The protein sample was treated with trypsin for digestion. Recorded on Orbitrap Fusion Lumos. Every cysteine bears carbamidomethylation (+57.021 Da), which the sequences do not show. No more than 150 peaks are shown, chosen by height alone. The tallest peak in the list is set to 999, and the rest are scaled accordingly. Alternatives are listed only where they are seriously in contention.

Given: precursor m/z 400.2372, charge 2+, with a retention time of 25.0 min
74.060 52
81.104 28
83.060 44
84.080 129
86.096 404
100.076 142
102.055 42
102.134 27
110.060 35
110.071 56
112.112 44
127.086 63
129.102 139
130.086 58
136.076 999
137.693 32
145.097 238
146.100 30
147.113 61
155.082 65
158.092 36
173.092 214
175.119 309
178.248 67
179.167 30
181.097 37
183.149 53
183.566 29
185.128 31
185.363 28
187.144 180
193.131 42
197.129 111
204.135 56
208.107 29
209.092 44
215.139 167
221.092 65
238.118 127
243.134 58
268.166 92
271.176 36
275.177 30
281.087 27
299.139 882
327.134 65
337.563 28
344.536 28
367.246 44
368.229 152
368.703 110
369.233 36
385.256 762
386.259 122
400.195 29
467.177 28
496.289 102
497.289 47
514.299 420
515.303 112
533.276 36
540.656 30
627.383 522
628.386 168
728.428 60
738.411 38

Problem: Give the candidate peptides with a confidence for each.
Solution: ATLEPIR (0.99)

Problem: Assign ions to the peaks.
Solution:
74.060	imm T
86.096	imm L/I
102.055	imm E
145.097	a2
146.100	a2 iso1
155.082	b2-18
158.092	y1-17
173.092	b2
175.119	y1
187.144	internal TL-28
197.129	internal TL-18
215.139	internal TL
243.134	internal LE
268.166	b3-18
271.176	y2-17
367.246	y3-18
368.229	y3-17
369.233	y3-17 iso1
385.256	y3
386.259	y3 iso1
496.289	y4-18
497.289	y4-18 iso1
514.299	y4
515.303	y4 iso1
627.383	y5
628.386	y5 iso1
728.428	y6

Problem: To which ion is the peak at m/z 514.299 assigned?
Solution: The annotation at m/z 514.299 is y4, which stands for the last 4 residues (EPIR), charge 1+.

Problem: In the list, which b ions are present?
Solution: b2.

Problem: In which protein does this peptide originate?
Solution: Cell surface protein SprA (sprA, A0A2D3L602), residues 2139 to 2145 (not unique: other genes encoding it, 2).